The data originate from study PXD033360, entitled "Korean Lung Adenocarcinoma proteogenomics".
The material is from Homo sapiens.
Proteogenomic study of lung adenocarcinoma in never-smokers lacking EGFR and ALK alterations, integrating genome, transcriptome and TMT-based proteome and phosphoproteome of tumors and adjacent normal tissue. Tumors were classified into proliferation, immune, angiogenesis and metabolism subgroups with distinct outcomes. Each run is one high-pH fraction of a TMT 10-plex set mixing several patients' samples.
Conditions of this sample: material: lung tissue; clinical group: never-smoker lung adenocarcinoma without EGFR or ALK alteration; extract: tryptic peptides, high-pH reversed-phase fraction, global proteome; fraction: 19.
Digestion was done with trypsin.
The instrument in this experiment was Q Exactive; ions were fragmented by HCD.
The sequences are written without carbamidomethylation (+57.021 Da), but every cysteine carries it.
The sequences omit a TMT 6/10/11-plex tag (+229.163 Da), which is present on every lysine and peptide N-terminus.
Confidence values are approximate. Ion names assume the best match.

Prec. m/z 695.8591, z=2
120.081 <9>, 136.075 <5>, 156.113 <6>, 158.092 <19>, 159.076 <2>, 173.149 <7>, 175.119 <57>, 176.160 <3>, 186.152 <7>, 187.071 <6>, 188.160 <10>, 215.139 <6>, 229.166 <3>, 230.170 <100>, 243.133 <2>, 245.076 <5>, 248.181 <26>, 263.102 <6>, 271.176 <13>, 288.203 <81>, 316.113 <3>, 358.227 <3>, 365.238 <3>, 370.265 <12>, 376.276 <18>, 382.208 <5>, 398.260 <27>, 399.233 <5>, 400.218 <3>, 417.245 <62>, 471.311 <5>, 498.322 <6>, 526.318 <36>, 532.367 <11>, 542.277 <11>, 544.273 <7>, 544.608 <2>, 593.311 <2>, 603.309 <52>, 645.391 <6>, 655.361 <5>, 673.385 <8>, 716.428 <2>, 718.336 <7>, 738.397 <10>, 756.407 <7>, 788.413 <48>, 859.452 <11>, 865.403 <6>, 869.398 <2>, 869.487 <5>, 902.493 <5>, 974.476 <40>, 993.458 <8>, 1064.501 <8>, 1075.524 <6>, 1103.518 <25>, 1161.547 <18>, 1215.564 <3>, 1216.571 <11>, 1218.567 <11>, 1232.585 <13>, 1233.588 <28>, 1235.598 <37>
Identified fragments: 175.119 [y1 +R], 288.203 [y2 +L], 417.245 [y3 +E], 603.309 [y5 +AD], 718.336 [y6 +D], 865.403 [y7 +F], 993.458 [y8 +Q], 1064.501 [y9 +A], 398.260 [b2 +PA], 526.318 [b3 +Q], 673.385 [b4 +F], 788.413 [b5 +D], 859.452 [b6 +A], 974.476 [b7 +D], 1103.518 [b8 +E], 158.092 [y1-17], 271.176 [y2-17], 399.233 [y3-18], 400.218 [y3-17], 370.265 [a2], 498.322 [a3], 645.391 [a4], 1075.524 [a8], 159.076 [internal DA-28], 187.071 [internal DA], 215.139 [internal EL-28], 243.133 [internal EL], 245.076 [internal DE], 263.102 [internal FD], 316.113 [internal ADE], 120.081 [immonium F], 230.170 [intact tag]
Putative peptide: PAQFDADELR
Confidence: very strong, 99%
Precursor error: -3.9 ppm; Backbone bonds with an ion: 9 of 9; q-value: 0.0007; Protein: Annexin A1 (ANXA1, P04083); Species: Homo sapiens; Termini: one end was not made by the enzyme; Residues the ladder does not order: none